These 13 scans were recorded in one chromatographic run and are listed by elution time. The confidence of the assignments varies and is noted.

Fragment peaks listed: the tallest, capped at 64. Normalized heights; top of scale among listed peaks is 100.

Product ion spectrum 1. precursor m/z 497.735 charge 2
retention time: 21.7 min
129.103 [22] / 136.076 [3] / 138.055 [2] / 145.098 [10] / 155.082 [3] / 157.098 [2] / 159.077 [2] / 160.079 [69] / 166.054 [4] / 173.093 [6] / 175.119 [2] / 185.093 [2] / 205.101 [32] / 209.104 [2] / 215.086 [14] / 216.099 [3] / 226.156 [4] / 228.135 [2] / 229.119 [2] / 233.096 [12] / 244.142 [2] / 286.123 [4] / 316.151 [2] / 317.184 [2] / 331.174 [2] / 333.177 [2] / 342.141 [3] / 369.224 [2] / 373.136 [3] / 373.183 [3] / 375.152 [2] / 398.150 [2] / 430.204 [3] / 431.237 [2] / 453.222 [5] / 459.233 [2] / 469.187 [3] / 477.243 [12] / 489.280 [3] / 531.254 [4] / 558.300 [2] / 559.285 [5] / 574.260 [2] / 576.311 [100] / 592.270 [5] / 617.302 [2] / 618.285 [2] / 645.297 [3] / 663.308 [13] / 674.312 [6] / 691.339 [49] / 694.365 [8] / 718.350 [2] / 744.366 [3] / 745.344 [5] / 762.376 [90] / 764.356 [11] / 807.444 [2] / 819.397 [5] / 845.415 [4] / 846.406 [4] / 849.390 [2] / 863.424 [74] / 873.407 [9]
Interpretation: MTADSRSQV (0.99)
Modified residues: none | Chemical formula: C38H67N13O16S | Calculated mass: 993.4549 Da | Taxon: Homo sapiens
Labelled peaks:
145.10  int TA-28
155.08  int TA-18
173.09  int TA
205.10  a2
215.09  b2-18
216.10  int SQ
228.14  y2-18
229.12  y2-17
233.10  b2
244.14  int SR
286.12  b3-18
316.15  y3-17
331.17  int SRS
333.18  y3
373.18  y7-17^2+
375.15  int TADS
430.20  int ADSR
459.23  int SRSQ
489.28  y4
558.30  y5-18
559.29  y5-17
576.31  y5
674.31  y6-17
691.34  y6
744.37  y7-18
745.34  y7-17
762.38  y7
845.42  y8-18
846.41  y8-17
863.42  y8

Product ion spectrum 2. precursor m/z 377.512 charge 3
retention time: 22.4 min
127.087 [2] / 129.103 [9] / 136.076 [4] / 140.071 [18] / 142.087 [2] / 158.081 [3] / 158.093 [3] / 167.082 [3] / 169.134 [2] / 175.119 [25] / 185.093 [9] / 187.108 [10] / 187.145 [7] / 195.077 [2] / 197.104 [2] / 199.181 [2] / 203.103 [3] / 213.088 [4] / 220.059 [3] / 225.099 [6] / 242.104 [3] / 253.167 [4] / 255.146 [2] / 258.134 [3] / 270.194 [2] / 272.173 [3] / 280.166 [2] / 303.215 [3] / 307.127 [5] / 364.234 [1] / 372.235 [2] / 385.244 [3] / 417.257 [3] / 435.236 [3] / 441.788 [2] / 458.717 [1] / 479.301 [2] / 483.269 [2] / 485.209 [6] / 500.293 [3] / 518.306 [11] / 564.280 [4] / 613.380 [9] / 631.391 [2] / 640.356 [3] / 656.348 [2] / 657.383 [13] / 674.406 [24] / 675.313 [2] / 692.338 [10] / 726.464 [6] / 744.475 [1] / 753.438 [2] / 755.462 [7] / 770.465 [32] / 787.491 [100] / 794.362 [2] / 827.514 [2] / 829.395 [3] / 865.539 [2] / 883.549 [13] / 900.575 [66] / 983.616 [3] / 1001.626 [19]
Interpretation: DVSHQEYPR (0.90)
Modified residues: none | Chemical formula: C48H71N15O17 | Calculated mass: 1129.5152 Da | Taxon: Homo sapiens
Labelled peaks:
136.08  Imm-Y
158.09  y1-17
175.12  y1
187.11  a2
255.15  y2-17
272.17  y2
435.24  y3
458.72  y7^2+
564.28  y4
675.31  y5-17
692.34  y5
829.40  y6

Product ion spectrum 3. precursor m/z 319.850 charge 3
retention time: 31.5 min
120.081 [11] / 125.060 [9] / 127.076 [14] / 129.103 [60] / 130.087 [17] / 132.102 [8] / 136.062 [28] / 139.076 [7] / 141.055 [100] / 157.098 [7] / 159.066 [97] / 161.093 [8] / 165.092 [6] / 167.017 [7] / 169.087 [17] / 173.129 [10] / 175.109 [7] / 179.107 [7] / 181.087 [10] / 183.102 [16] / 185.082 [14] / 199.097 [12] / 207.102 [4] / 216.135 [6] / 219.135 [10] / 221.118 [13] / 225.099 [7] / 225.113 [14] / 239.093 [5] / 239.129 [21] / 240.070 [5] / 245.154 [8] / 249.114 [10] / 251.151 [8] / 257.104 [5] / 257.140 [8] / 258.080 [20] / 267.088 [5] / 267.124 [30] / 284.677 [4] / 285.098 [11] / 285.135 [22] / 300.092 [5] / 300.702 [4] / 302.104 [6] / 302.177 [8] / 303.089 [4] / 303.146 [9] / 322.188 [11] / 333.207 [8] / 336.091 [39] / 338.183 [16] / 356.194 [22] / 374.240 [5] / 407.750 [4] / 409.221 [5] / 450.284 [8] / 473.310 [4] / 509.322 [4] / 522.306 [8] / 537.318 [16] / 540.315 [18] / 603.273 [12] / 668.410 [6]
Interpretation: TTSKAIHSI (0.90)
Modified residues: none | Chemical formula: C41H72N12O14 | Calculated mass: 956.5291 Da | Taxon: Homo sapiens
Labelled peaks:
132.10  y1
175.11  a2
219.14  y2
338.18  y3-18
356.19  y3
522.31  y5-18
540.32  y5
668.41  y6

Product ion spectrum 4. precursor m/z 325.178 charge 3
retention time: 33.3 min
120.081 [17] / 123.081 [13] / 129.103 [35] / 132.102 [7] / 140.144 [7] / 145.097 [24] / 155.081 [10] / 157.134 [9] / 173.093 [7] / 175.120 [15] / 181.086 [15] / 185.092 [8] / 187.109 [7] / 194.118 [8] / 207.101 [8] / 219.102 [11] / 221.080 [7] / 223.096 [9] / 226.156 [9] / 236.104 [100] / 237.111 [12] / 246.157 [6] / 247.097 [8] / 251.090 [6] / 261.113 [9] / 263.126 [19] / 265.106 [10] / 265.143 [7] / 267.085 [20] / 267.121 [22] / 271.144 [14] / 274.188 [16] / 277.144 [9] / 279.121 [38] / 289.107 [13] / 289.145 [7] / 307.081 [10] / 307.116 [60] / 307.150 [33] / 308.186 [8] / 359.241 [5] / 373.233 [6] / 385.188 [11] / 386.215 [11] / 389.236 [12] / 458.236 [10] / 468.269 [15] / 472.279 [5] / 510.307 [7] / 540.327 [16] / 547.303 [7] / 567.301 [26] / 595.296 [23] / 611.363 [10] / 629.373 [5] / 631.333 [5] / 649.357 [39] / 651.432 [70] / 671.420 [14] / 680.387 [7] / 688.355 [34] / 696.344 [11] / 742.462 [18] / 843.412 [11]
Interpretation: TAIGYGHVR (0.90)
Modified residues: none | Chemical formula: C43H68N14O12 | Calculated mass: 972.5141 Da
Labelled peaks:
145.10  a2
155.08  b2-18
173.09  b2
175.12  y1
274.19  y2
468.27  y4
631.33  y5
688.36  y6

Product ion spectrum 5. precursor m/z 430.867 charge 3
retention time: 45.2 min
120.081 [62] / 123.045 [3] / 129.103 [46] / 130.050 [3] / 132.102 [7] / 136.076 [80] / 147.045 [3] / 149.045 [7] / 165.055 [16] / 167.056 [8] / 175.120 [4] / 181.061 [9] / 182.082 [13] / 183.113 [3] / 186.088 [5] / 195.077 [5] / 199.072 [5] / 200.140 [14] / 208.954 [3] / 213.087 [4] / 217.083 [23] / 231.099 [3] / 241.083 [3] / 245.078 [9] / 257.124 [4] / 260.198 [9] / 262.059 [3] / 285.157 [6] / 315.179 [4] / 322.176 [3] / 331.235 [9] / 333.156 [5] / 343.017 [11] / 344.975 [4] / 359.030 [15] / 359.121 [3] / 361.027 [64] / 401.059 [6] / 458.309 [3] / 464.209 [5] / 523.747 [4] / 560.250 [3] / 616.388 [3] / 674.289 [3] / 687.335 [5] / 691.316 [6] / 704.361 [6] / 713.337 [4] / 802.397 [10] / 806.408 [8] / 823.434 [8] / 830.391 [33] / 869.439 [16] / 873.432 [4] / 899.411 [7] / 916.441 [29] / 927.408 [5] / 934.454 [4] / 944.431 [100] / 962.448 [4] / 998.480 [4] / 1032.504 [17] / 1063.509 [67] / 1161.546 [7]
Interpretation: EEYRNRNFY (0.99)
Modified residues: none | Chemical formula: C57H79N17O18 | Calculated mass: 1289.5789 Da | Taxon: Homo sapiens
Labelled peaks:
120.08  Imm-F
136.08  Imm-Y
182.08  y1
231.10  a2
241.08  b2-18
560.25  b4-18
674.29  b5-18
713.34  y5
830.39  b6-18
869.44  y6
934.45  a7
944.43  b7-18
962.45  b7
1032.50  y7
1161.55  y8

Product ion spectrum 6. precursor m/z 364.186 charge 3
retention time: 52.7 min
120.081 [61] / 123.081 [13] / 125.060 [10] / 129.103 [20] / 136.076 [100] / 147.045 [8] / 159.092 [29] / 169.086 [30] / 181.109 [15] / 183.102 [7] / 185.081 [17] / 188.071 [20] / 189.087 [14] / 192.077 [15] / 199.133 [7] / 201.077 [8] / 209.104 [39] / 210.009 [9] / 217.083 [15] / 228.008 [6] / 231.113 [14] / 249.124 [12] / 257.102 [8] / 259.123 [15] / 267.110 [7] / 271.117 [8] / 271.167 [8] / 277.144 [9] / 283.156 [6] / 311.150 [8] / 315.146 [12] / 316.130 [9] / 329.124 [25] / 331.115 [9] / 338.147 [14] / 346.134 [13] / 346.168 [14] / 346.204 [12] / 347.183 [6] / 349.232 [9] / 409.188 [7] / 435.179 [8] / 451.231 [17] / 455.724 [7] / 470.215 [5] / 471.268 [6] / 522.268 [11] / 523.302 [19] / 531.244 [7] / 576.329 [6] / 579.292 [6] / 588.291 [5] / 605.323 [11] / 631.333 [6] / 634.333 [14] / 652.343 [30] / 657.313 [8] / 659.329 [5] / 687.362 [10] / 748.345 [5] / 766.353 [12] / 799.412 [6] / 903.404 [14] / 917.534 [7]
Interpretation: VAHELAHQW (0.60)
Labelled peaks:
159.09  Imm-W
315.15  y2-18
316.13  y2-17
470.22  y3
766.35  y6-17
903.40  y7-17

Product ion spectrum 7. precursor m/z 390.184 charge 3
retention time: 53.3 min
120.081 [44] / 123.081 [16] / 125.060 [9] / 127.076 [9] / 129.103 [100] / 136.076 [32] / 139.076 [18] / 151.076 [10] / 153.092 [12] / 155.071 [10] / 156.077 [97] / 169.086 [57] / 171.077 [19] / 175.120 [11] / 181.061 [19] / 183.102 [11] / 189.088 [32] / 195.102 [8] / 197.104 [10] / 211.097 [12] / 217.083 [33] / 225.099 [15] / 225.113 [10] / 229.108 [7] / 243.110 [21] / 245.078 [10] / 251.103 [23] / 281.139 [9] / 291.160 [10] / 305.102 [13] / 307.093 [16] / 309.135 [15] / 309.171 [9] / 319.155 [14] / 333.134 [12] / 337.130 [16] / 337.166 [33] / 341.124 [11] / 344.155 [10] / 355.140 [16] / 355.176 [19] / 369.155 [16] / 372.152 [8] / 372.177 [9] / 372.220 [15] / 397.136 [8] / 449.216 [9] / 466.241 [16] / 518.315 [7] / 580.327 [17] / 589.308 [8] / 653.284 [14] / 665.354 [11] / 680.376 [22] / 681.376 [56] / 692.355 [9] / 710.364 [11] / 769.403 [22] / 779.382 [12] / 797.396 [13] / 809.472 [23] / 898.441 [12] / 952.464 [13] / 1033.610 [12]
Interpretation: SEGRFTFTSH (0.90)
Modified residues: none | Chemical formula: C51H73N15O17 | Calculated mass: 1167.5309 Da
Labelled peaks:
120.08  Imm-F
156.08  y1
189.09  a2
217.08  b2
225.10  y2-18
243.11  y2
344.16  y3
952.46  y8

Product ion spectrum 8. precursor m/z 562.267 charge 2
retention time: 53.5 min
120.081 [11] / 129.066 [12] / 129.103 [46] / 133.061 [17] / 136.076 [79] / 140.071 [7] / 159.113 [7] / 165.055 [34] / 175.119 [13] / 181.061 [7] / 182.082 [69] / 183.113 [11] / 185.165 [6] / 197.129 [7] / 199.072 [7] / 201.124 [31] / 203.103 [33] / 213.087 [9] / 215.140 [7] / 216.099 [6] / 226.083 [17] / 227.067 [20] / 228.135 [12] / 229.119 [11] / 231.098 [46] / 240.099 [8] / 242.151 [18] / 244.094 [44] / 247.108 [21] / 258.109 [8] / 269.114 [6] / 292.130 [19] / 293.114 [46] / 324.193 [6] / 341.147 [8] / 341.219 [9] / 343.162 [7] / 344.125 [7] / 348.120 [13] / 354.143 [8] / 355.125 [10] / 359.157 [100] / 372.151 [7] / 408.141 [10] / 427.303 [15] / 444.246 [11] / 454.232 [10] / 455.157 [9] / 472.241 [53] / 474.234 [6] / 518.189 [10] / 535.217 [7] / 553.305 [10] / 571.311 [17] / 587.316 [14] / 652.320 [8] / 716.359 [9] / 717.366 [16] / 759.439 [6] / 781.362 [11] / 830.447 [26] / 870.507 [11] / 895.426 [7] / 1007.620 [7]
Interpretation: TEQLVQDQY (0.99)
Modified residues: none | Chemical formula: C48H74N12O19 | Calculated mass: 1122.5193 Da
Labelled peaks:
136.08  Imm-Y
182.08  y1
203.10  a2
213.09  b2-18
216.10  int QD-28
228.14  int VQ
231.10  b2
240.10  int EQ-18
242.15  int QL
244.09  int QD
258.11  int EQ
292.13  y2-18
293.11  y2-17
341.15  b3-18
341.22  int QLV
343.16  int VQD
359.16  b3
372.15  int QDQ
408.14  y3-17
444.25  a4
454.23  b4-18
472.24  b4
535.22  y4-18
553.31  b5-18
571.31  b5

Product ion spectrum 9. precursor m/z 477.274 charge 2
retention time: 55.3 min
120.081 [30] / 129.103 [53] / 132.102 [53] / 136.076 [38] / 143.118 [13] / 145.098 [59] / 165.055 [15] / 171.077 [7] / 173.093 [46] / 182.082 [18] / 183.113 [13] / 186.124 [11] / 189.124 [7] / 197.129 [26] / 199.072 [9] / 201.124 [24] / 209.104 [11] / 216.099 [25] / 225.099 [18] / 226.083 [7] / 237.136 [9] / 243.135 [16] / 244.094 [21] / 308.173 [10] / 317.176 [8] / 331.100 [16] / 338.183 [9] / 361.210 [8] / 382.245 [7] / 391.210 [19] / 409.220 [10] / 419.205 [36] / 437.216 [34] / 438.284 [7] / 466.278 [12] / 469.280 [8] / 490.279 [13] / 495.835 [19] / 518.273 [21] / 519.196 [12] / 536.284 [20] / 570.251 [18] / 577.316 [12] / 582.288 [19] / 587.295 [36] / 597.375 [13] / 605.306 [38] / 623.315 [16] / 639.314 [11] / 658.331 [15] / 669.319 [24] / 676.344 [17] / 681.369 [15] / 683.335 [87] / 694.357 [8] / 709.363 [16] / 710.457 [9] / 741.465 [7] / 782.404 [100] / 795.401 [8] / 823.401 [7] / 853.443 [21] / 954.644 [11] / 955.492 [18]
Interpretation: NELKSHIL (0.90)
Modified residues: none | Chemical formula: C42H72N12O13 | Calculated mass: 952.5342 Da | Taxon: Homo sapiens
Labelled peaks:
132.10  y1
216.10  a2
226.08  b2-18
244.09  b2
382.25  y3
469.28  y4
597.38  y5
681.37  a6
709.36  b6
710.46  y6

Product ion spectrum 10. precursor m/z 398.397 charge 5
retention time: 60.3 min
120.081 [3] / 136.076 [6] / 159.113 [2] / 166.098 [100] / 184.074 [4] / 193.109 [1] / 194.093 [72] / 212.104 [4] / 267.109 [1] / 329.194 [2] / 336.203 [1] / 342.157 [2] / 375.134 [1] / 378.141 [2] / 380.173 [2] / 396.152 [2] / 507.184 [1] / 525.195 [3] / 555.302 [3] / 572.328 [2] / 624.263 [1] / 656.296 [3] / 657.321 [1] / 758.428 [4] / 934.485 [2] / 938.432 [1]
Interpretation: GSHSMRYFYTSVSRPGR (0.85); else GSHSM[Oxidation]RYFFTSVSRPGR (0.05)
The fragments do not clearly separate these candidates.
Modified residues: none | Chemical formula: C86H130N28O25S | Calculated mass: 1986.9483 Da | Taxon: Homo sapiens
Labelled peaks (first sequence):
120.08  Imm-F
136.08  Imm-Y
329.19  y3
336.20  y6^2+
555.30  y5-17
572.33  y5
656.30  b6
758.43  y7

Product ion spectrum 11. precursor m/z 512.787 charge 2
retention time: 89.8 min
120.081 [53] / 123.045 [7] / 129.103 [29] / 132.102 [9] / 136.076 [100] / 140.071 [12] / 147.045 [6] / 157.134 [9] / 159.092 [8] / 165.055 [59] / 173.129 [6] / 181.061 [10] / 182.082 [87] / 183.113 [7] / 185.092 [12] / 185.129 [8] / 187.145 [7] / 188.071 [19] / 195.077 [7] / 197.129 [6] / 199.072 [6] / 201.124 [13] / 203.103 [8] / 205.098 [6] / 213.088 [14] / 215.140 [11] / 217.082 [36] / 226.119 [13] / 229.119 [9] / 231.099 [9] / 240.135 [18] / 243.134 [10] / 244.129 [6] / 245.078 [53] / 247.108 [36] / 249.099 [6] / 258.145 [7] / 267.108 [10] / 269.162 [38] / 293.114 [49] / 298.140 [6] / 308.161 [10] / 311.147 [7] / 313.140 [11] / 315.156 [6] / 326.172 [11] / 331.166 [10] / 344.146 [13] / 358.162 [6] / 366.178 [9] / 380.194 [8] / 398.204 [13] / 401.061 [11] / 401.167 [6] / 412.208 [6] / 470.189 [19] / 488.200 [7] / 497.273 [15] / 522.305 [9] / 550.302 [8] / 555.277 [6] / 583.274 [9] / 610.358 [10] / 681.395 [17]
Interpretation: ETIAIVEHI (0.99)
Modified residues: none | Chemical formula: C46H77N11O15 | Calculated mass: 1023.5601 Da | Taxon: Homo sapiens
Labelled peaks:
132.10  y1
203.10  a2
213.09  b2-18
231.10  b2
240.14  y4-18^2+
269.16  y2
326.17  b3-18
380.19  y3-18
398.20  y3
497.27  y4
610.36  y5
681.40  y6

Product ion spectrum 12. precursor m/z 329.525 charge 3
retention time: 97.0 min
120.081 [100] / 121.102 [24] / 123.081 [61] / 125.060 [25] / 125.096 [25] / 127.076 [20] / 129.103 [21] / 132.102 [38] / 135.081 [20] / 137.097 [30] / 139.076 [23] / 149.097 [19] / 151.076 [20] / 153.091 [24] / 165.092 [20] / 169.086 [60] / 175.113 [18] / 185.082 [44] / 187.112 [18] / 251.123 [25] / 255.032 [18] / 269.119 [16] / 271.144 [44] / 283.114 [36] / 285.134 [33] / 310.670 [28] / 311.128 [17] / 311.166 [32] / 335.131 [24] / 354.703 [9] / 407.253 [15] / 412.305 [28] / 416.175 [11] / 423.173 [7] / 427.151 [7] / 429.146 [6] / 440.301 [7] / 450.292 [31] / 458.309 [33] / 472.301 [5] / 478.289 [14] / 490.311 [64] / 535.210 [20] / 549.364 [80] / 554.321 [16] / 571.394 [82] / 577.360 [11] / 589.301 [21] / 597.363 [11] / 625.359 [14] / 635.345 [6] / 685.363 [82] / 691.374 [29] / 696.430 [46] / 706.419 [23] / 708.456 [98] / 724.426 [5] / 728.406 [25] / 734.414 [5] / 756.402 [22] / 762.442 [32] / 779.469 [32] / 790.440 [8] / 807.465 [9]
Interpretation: MFHIRAVI (0.99)
Modified residues: none | Chemical formula: C46H75N13O9S | Calculated mass: 985.5531 Da | Taxon: Homo sapiens
Labelled peaks:
120.08  Imm-F
132.10  y1
251.12  a2
407.25  int HIR
416.18  b3
440.30  y4-18
458.31  y4
478.29  int HIRA
554.32  int FHIR
571.39  y5
685.36  b5
708.46  y6
728.41  a6
756.40  b6

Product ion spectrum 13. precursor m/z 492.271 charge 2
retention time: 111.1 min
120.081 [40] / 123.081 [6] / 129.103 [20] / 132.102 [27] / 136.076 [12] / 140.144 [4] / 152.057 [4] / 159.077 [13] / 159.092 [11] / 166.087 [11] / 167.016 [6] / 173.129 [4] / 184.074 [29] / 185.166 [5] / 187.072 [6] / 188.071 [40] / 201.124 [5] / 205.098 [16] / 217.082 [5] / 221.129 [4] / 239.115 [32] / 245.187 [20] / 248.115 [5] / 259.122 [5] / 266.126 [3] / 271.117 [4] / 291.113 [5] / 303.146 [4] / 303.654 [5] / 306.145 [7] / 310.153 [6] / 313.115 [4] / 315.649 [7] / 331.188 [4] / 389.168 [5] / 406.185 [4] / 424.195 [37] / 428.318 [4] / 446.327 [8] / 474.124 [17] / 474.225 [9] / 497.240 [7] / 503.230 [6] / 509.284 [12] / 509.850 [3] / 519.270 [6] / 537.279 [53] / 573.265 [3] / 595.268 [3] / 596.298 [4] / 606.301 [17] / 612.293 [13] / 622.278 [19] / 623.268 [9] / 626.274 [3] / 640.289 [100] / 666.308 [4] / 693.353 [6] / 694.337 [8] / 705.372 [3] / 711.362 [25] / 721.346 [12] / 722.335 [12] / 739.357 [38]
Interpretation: HTANLCVLL (0.99)
Modified residues: none | Chemical formula: C43H74N12O12S | Calculated mass: 982.5270 Da | Taxon: Homo sapiens
Labelled peaks:
132.10  y1
239.12  b2
245.19  y2
310.15  b3
406.19  b4-18
424.20  b4
509.28  a5
519.27  b5-18
537.28  b5
612.29  a6
622.28  b6-18
623.27  b6-17
640.29  b6
711.36  a7
721.35  b7-18
722.34  b7-17
739.36  b7

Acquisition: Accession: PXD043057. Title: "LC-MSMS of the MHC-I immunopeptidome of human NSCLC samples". Species sampled: Homo sapiens. Conditions of this sample: material: lung tumor tissue; clinical group: non-small cell lung carcinoma; extract: MHC class I immunoprecipitation (W6/32), eluted peptides. These are peptides measured without any protease digest. Spectrometer: orbitrap.